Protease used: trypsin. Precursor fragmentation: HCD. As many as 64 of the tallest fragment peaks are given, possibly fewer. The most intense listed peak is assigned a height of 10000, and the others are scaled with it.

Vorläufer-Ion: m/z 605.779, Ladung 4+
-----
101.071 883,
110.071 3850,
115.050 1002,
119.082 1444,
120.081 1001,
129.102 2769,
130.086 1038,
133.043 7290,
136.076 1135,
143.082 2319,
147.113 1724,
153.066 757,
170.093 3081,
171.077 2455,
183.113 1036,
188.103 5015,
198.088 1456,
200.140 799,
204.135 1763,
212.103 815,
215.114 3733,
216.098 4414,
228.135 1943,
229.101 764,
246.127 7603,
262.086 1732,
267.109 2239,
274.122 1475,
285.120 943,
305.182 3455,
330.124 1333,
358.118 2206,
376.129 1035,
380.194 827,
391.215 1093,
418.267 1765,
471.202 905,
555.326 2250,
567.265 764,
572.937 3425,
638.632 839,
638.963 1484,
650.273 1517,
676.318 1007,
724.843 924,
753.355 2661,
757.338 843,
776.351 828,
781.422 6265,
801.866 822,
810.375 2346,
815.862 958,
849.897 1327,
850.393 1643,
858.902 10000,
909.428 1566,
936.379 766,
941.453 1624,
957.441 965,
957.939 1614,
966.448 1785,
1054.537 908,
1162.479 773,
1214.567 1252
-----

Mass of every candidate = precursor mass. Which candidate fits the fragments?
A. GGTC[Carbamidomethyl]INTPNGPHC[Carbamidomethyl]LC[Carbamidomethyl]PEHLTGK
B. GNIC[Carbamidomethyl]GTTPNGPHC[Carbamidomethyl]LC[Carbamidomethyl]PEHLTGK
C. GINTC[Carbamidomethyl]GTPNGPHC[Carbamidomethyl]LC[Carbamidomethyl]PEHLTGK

Select A (GGTC[Carbamidomethyl]INTPNGPHC[Carbamidomethyl]LC[Carbamidomethyl]PEHLTGK).

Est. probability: 0.99
Assignments:
| m/z | ion |
|---|---|
| 147.113 | y1 |
| 204.135 | y2 |
| 305.182 | y3 |
| 418.267 | y4 |
| 555.326 | y5 |
| 781.422 | y7 |
| 391.215 | y7 2+ |
| 941.453 | y8 |
| 1054.537 | y9 |
| 1214.567 | y10 |
| 676.318 | y11 2+ |
| 724.843 | y12 2+ |
| 753.355 | y13 2+ |
| 810.375 | y14 2+ |
| 858.902 | y15 2+ |
| 572.937 | y15 3+ |
| 909.428 | y16 2+ |
| 966.448 | y17 2+ |
| 115.050 | b2 |
| 216.098 | b3 |
| 376.129 | b4 |
| 129.102 | y1-H2O |
| 130.086 | y1-NH3 |
| 801.866 | y14-NH3 2+ |
| 849.897 | y15-H2O 2+ |
| 850.393 | y15-NH3 2+ |
| 957.441 | y17-H2O 2+ |
| 957.939 | y17-NH3 2+ |
| 198.088 | b3-H2O |
| 358.118 | b4-H2O |
| 471.202 | b5-H2O |
| 188.103 | a3 |
| 200.140 | IN-CO internal |
| 212.103 | PN internal |
| 228.135 | IN internal |
| 246.127 | C[Carbamidomethyl]I-CO internal |
| 262.086 | TC[Carbamidomethyl] internal |
| 267.109 | EH internal |
| 274.122 | C[Carbamidomethyl]I internal |
| 380.194 | EHL internal |
| 110.071 | immonium H |
| 133.043 | immonium C(cam) |